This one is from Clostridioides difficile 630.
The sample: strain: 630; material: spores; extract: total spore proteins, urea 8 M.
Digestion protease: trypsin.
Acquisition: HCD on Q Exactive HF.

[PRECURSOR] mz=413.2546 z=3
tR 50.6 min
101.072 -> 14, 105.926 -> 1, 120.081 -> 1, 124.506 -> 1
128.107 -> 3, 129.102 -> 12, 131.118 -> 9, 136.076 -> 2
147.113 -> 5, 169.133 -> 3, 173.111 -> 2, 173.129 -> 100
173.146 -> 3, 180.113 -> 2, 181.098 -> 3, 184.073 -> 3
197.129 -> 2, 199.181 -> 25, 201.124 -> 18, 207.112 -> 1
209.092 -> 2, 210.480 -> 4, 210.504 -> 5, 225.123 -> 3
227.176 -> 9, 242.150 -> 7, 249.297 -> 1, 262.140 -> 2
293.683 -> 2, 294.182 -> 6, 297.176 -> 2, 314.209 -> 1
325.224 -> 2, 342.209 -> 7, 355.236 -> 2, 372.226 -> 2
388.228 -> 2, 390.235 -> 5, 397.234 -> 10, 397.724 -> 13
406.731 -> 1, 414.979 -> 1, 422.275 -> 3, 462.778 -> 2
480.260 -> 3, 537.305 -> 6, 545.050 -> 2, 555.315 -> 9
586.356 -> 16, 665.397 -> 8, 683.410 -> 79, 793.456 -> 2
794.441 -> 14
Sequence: SLLLQPPVKDK
Estimated confidence: 0.99
Also possible: n/a
PTMs: none | Molecular formula: C57H100N14O16 | Calculated mass: 1236.7442 Da | Matched intensity: 85% | Cleavages seen: 7 of 10 | Source protein: S1 RNA-binding domain-containing protein (CD630_01450, Q18CN4) | Order not shown by the fragments: S1-L2, L4-Q5, P7-V8
Labelled peaks: imm Q at 101.072, y(1)-H2O at 129.102, y(1) at 147.113, int. PV-CO at 169.133, a(2) at 173.129, int. PV at 197.129, int. LL-CO at 199.181, b(2) at 201.124, int. LL at 227.176, int. LQ at 242.150, y(2) at 262.140, y(5)++ at 293.683, int. PPV at 294.182, b(3) at 314.209, int. PVK at 325.224, y(6)++ at 342.209, int. LLQ at 355.236, y(3)-H2O at 372.226, y(3) at 390.235, y(7)-H2O++ at 397.234, y(7)-NH3++ at 397.724, int. PPVK at 422.275, y(8)++ at 462.778, int. PPVKD at 537.305, y(5) at 586.356, y(6)-H2O at 665.397, y(6) at 683.410, y(7)-H2O at 793.456, y(7)-NH3 at 794.441